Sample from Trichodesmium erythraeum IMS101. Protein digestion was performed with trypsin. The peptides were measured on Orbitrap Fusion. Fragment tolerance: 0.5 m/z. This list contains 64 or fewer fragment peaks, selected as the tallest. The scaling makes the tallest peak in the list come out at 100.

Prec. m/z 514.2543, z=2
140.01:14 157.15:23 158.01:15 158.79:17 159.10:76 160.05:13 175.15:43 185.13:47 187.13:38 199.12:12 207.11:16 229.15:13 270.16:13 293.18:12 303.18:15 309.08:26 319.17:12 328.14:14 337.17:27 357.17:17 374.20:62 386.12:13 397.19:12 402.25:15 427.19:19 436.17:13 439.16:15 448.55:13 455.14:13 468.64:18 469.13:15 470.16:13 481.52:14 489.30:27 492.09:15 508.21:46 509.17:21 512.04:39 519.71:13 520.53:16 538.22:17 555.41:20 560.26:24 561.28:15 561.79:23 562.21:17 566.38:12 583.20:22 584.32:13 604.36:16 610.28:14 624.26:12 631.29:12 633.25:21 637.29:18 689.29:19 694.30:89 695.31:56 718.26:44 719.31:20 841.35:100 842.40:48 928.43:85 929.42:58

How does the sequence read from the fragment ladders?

A precursor at m/z 514.2543 with charge 2+ means a neutral mass of 1026.494 Da.

Take water plus a proton (19.018) as the start and read the y series from the C-terminus:
y1 175.15: +156.13 = R
y3 508.21: +333.06 = possibly F + W, or M(+15.99) + W (order not shown)
y4 637.29: +129.08 = E
y5 694.30: +57.01 = G
y6 841.35: +147.05 = F
y7 928.43: +87.08 = S
Gap from the last y ion to MH+: 99.07 = V

Partial sequence: VSFGE<gap 333.06>R.

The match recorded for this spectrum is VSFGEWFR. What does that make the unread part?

333.06 = WF (calculated 333.148)
The whole peptide comes to 1026.492 Da, against 1026.494 measured.

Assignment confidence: confident
Annotation:
y6 841.35
y5 694.30
y7 928.43
y7 13C 929.42
y6 13C 842.40
y3 508.21
y1 175.15
b2 187.13
y3 13C 509.17
y4 637.29
y4++ 319.17